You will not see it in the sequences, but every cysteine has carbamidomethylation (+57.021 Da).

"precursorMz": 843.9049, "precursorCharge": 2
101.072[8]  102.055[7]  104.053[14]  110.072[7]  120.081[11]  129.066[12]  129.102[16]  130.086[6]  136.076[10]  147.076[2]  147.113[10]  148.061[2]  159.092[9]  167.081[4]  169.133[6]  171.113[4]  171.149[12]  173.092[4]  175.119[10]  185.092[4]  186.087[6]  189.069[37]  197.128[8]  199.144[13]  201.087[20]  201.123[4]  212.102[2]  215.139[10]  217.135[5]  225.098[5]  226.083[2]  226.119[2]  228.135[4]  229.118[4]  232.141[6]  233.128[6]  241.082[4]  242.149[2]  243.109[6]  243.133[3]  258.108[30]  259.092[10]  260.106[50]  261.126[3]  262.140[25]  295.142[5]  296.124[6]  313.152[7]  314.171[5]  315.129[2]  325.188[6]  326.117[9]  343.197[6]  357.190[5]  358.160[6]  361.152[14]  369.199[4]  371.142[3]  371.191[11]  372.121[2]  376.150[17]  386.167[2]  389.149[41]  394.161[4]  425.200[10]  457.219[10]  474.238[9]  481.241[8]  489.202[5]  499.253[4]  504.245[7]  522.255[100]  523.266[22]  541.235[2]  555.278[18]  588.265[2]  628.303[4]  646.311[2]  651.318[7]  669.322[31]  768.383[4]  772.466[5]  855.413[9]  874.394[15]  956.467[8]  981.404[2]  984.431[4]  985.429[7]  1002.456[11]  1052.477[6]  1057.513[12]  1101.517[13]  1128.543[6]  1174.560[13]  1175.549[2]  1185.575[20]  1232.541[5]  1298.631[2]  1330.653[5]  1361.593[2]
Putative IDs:
1) MGAEIGATTSVFPYDK - 99%
Modified residues: none; Chemical formula: C75H115N17O25S; Error: -1.1 ppm; Cleavages seen: 14 of 15; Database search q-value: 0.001; From protein: Aconitate hydratase, mitochondrial (tca-3, Q7S4W0); Position in protein: 290-305; Protein's organism: Neurospora crassa
Identified fragments:
147.11 → y1
262.14 → y2
425.20 → y3
522.26 → y4
669.32 → y5
768.38 → y6
855.41 → y7
956.47 → y8
1057.51 → y9
1128.54 → y10
1185.58 → y11
189.07 → b2
260.11 → b3
389.15 → b4
129.10 → y1-H2O
130.09 → y1-NH3
504.25 → y4-H2O
651.32 → y5-H2O
371.14 → b4-H2O
541.24 → b6-H2O
361.15 → a4
101.07 → GA-CO internal
129.07 → GA internal
171.11 → IG internal
173.09 → AT internal
201.09 → AE internal
215.14 → EI-CO internal
242.15 → IGA internal
243.13 → EI internal
258.11 → GAE internal
314.17 → AEI internal
343.20 → IGAT internal
371.19 → GAEI internal
376.15 → PYD internal
102.06 → imm. E
104.05 → imm. M
120.08 → imm. F
136.08 → imm. Y

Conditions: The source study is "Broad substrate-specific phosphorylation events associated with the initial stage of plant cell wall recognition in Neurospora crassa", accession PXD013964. The origin of the sample is Neurospora crassa. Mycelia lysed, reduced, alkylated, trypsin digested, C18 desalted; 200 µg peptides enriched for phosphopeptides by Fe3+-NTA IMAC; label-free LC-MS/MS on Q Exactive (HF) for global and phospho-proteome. Experimental condition: strain: FGSC 2489; genotype: wild type; medium: Vogel's salts, pre-grown on 2% sucrose; treatment: glucomannodextrins; dose: 2 mM; time: 2 minute. The digesting enzyme was trypsin.